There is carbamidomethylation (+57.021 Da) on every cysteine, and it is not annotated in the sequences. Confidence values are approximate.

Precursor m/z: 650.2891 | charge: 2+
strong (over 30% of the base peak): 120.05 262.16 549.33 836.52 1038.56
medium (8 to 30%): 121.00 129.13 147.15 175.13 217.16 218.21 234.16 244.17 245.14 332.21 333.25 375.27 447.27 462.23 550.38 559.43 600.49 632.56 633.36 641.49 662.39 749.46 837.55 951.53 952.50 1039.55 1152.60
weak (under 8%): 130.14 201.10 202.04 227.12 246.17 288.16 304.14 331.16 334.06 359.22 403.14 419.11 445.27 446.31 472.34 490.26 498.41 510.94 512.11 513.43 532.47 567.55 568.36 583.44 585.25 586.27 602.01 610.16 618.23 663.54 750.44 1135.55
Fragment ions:
y1+ +K 147.15
y2+ +A 218.21
y3+ +D 333.25
y4+ +E 462.23
y5+ +S 549.33
y6+ +I 662.39
y7+ +S 749.46
y7++ 375.27
y8+ +S 836.52
y9+ +N[+0.9840] 951.53
y10+ +S 1038.56
y11+ +N 1152.60
b2+ +FN 262.16
y1-H2O+ 129.13
y2-NH3+ 201.10
y4-NH3+ 445.27
b2-H2O+ 244.17
b2-NH3+ 245.14
b3-H2O+ 331.16
b3-NH3+ 332.21
b4-NH3+ 447.27
a2+ 234.16
p-H2O++ 641.49
y5+ isotope 550.38
y6+ isotope 663.54
y7+ isotope 750.44
y8+ isotope 837.55
y9+ isotope 952.50
y10+ isotope 1039.55
Best candidate: FNSN[+0.9840]SSISEDAK 95%
Calculated monoisotopic mass: 1298.5626 Da; Intensity explained: 58%; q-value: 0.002; Protein's organism: Toxoplasma gondii; Measured neutral mass: 1298.564 Da; Order taken from the database: none

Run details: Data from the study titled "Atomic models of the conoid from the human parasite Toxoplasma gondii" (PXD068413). The origin of the sample is Toxoplasma gondii. Protease for the digest: trypsin. Instrument for these spectra: Orbitrap Eclipse. Low-resolution MS/MS; allow 0.5 m/z on fragment masses.